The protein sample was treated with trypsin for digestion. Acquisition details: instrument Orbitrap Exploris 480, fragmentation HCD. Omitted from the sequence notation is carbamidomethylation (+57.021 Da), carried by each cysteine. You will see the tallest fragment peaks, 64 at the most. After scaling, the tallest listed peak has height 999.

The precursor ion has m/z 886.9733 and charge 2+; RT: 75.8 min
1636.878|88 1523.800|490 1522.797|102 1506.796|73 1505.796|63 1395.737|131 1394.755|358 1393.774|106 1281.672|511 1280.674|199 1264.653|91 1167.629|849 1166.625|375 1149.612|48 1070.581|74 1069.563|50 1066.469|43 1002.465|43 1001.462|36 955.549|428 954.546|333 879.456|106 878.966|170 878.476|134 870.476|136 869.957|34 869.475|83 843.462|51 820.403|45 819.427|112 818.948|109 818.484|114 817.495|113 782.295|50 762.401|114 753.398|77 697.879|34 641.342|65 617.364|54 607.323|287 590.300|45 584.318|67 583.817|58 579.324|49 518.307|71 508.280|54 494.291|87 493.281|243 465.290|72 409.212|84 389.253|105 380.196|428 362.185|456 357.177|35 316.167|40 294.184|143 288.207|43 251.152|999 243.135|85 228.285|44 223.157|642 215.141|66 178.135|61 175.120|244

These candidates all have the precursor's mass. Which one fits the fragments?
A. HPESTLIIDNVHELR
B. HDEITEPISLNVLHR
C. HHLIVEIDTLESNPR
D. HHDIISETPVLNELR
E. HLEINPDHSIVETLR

HLEINPDHSIVETLR, candidate E. Matched b and y ions per candidate: 2 for A, 1 for B, 1 for C, 3 for D and 14 for E.

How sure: confident
Matched peaks:
m/z 175.120: y1
m/z 215.141: TL internal
m/z 223.157: a2
m/z 243.135: LE internal
m/z 251.152: b2
m/z 288.207: y2
m/z 357.177: EIN internal
m/z 362.185: b3-H2O
m/z 380.196: b3
m/z 389.253: y3
m/z 493.281: b4
m/z 583.817: y10 2+
m/z 584.318: y10 2+ isotope
m/z 590.300: b5-NH3
m/z 607.323: b5
m/z 617.364: y5
m/z 954.546: y8
m/z 1069.563: y9
m/z 1166.625: y10
m/z 1280.674: y11
m/z 1522.797: y13